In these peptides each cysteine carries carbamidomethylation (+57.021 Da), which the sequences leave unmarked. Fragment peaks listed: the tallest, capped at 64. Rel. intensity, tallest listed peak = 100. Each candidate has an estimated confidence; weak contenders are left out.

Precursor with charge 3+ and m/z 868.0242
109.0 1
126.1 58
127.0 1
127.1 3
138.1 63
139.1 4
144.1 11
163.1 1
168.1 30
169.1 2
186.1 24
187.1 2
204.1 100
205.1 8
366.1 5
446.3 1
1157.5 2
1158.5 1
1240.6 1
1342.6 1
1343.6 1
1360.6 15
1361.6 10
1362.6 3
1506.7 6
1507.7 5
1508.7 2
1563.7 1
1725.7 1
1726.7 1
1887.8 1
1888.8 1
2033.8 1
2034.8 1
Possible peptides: unidentified
Measured neutral mass: 2601.051 Da

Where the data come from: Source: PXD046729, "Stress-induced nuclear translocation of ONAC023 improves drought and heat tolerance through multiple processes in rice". The sample was prepared from Oryza sativa. The sample: strain: Zhonghua 11 (japonica); material: seedlings; extract: anti-FLAG immunoprecipitation, in-gel trypsin digest. Instrument | LTQ Orbitrap Velos. Expect fragment mass errors of up to 0.5 m/z.